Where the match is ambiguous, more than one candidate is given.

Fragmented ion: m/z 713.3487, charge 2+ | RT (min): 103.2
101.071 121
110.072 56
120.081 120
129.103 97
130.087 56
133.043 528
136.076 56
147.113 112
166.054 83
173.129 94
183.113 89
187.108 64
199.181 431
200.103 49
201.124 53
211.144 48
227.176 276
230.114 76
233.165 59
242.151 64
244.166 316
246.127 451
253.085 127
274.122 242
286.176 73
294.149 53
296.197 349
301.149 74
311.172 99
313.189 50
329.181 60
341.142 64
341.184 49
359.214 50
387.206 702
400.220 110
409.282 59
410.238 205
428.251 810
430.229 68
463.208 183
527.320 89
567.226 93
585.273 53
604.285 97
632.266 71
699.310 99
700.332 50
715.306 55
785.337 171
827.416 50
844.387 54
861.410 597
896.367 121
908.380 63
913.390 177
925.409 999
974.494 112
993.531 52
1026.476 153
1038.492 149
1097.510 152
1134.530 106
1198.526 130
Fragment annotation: y1 +K at 147.113 | y4 +C(cam)ME at 567.226 | y6 +AF at 785.337 | y7 +Q at 913.390 | y8 +I at 1026.476 | y9 +A at 1097.510 | b2 +VT at 201.124 | b3 +Q at 329.181 | b4 +A at 400.220 | y1-H2O at 129.103 | y1-NH3 at 130.087 | y7-NH3 at 896.367 | y10-H2O²⁺ at 604.285 | b2-H2O at 183.113 | b3-H2O at 311.172 | a2 at 173.129 | Imm-Q at 101.071 | Imm-F at 120.081 | Imm-C(cam) at 133.043
Likeliest peptide: VTQAIQAFC(cam)MEK
Confidence: firm, 99%
Alternatives: none found
Formula: C61H100N16O19S2
Cleavages seen: 7 of 11
From protein: Double-strand break repair protein MRE11 (MRE11, Q9IAM7)
Position in protein: 328-339
Species: Gallus gallus
Measured neutral mass: 1424.683 Da
Residues whose order the peaks leave open: V1-T2, A7-F8, C9-E11

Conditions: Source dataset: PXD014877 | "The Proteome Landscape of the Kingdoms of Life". Sample conditions: organism: Gallus gallus; fraction: high-pH fraction 7. Digestion protease: trypsin. Acquired on Q Exactive with HCD.